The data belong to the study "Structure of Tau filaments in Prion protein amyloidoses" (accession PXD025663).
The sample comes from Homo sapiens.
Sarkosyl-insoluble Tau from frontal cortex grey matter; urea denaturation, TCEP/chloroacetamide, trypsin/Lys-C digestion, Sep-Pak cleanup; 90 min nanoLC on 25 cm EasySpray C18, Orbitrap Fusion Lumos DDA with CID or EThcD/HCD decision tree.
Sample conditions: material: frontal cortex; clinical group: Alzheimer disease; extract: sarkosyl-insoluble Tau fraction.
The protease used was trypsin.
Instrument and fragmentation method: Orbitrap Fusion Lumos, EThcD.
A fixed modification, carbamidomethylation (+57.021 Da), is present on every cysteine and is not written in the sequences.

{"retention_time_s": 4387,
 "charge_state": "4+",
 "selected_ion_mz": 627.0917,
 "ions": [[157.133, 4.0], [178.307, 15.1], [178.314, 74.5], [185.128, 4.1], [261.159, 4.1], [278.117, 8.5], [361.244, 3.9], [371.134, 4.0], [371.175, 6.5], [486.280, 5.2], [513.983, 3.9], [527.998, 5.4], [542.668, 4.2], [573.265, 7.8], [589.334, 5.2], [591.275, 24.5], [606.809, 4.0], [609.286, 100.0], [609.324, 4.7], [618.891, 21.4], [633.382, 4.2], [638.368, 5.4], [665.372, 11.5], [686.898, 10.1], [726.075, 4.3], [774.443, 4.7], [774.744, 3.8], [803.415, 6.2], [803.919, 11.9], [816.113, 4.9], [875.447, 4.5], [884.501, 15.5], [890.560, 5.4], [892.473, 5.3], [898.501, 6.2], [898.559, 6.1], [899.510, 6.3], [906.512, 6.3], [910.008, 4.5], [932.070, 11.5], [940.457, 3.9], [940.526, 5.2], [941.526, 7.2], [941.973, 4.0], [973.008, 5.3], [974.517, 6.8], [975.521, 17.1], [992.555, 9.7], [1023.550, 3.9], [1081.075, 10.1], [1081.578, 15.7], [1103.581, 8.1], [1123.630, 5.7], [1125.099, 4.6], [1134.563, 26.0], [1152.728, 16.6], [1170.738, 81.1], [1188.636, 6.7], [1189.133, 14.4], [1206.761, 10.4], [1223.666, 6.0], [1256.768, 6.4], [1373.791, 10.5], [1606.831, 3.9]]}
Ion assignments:
- y13++, 638.37
- z14++, 686.90
- z22++, 1081.08
- b2 +AL, 185.13
- c12, 1134.56
- c25++, 1188.64
- z3+H, 361.24
- z14+H, 1373.79
- a2, 157.13
- z22++ iso1, 1081.58
- c25++ iso1, 1189.13
Leading candidate: ALGSDLDSSLASLVGNLGISGTTTKK - 0.60; else none of these - 0.40